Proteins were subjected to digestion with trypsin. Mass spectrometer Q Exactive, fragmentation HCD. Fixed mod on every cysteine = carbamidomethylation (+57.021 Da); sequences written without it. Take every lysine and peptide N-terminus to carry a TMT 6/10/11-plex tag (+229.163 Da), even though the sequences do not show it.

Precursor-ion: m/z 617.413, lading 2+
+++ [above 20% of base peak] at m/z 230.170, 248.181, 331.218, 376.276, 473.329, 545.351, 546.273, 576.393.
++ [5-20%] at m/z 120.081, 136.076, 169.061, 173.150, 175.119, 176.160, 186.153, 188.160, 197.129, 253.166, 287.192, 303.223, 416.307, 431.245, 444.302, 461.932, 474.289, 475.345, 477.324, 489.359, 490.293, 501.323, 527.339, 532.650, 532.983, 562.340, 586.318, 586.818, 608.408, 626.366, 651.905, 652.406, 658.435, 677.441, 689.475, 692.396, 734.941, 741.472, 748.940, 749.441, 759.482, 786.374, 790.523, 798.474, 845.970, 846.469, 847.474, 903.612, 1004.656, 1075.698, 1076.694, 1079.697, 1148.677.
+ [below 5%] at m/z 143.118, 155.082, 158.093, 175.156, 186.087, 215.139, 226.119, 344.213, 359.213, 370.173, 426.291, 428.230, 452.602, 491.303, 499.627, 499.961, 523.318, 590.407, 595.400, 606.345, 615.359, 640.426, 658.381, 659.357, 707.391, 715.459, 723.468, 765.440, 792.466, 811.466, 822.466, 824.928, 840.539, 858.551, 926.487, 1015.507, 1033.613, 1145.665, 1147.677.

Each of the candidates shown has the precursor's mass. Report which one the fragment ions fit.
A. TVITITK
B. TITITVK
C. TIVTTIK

TITITVK, choice B. Matched b and y ion counts: 6 for A, 12 for B and 8 for C.

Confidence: 0.99
Peak annotations: [(230.17, "whole tag"), (376.28, "y1"), (331.22, "b1"), (576.39, "y3"), (545.35, "b3"), (444.30, "b2"), (790.52, "y5"), (303.22, "a1"), (475.35, "y2"), (759.48, "b5"), (658.44, "b4"), (689.48, "y4"), (903.61, "y6"), (608.41, "precursor-H2O^2"), (416.31, "a2"), (741.47, "b5-H2O"), (527.34, "b3-H2O"), (840.54, "b6-H2O"), (640.43, "b4-H2O"), (426.29, "b2-H2O"), (858.55, "b6")]